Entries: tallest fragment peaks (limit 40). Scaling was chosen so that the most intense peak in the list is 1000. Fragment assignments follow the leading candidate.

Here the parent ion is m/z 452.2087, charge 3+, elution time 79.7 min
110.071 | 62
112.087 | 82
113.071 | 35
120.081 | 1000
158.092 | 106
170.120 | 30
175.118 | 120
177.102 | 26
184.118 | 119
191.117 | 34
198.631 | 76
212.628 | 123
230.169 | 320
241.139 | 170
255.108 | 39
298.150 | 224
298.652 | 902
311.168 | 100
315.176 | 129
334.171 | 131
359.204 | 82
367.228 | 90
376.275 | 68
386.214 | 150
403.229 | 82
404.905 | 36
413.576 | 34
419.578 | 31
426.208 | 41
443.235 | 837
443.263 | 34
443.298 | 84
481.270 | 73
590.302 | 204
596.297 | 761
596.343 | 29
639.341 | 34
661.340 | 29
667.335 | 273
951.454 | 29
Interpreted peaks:
  175.118 y1 +R
  367.228 b1 +(tmt)-H
  184.118 b1^2+
  212.628 b2^2+ +G
  481.270 b3 +G
  241.139 b3^2+
  596.297 b4 +D
  298.652 b4^2+
  667.335 b5 +A
  334.171 b5^2+
  158.092 y1-17
  315.176 y3-98
  386.214 y4-98
  443.235 y5-98
  590.302 y6-98
  661.340 y7-98
  639.341 a5
  110.071 H immonium
  112.087 R-17 immonium
  120.081 F immonium
  230.169 whole tag
Best match: (tmt)-HGGDAFGAAS(ph)R
Estimated probability: 99%
Modified residues: a TMT 6/10/11-plex tag on the N-terminus and phosphorylation on S10; Monoisotopic mass: 1353.6030 Da; Precursor mass error: +1.0 ppm; From protein: PAS domain-containing protein (CHLRE_07g319650v5, A0A2K3DIY3); Position in protein: 1471-1481; Observed mass: 1353.604 Da; Order not shown by the fragments: F6-S10

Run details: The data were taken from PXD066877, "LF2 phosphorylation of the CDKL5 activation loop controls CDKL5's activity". Source organism: Chlamydomonas reinhardtii. The protease used was trypsin. Fragmentation technique: HCD.